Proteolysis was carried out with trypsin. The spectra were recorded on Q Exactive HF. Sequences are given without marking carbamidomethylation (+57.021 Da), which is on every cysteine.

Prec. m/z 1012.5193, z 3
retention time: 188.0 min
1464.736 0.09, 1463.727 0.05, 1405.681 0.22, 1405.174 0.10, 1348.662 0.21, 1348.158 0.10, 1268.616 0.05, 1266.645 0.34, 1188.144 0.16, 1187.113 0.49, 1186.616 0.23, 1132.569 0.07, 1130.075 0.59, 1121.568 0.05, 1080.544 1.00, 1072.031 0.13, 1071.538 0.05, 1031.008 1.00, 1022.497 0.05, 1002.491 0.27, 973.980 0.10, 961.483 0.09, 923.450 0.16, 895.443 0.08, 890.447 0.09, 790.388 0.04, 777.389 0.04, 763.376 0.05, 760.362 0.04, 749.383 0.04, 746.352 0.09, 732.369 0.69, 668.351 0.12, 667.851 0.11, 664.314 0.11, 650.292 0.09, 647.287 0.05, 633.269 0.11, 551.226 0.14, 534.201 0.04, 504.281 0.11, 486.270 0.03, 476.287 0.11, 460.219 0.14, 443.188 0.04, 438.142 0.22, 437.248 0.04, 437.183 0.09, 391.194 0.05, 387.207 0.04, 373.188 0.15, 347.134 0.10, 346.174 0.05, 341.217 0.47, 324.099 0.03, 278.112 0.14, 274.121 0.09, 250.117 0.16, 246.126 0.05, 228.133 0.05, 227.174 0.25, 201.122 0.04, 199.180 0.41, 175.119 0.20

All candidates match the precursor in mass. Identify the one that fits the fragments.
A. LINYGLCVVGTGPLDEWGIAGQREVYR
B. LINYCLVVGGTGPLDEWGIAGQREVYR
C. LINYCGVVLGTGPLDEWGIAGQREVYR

LINYCLVVGGTGPLDEWGIAGQREVYR, labeled B. In terms of matched b and y ions, the counts are 14 for A, 20 for B and 16 for C.

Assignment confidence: almost certain, 99%
Fragment assignments: 175.119 = y1+; 199.180 = a2+; 227.174 = b2+; 228.133 = int(IN); 246.126 = int(CL-CO); 250.117 = int(NY-CO); 274.121 = int(CL); 278.112 = int(NY); 324.099 = int(YC); 341.217 = b3+; 373.188 = int(CLV); 391.194 = int(INY); 437.183 = int(YCL); 437.248 = y3+; 438.142 = int(NYC); 476.287 = a4+; 486.270 = b4-H2O+; 504.281 = b4+; 551.226 = int(INYC); 647.287 = b5-NH3+; 664.314 = b5+; 667.851 = y11++; 668.351 = y11++ iso1; 732.369 = y12++; 760.362 = b6-NH3+; 777.389 = b6+; 890.447 = y7-NH3+; 923.450 = y16++; 961.483 = y8-NH3+; 973.980 = y17++; 1002.491 = y18++; 1022.497 = y19-NH3++; 1031.008 = y19++; 1071.538 = y20-H2O++; 1072.031 = y20-NH3++; 1080.544 = y20++; 1121.568 = y21-NH3++; 1130.075 = y21++; 1186.616 = y22++; 1187.113 = y22++ iso1; 1266.645 = y23++; 1348.158 = y24++; 1348.662 = y24++ iso1; 1405.174 = y25++; 1405.681 = y25++ iso1; 1463.727 = y12+; 1464.736 = y12+ iso1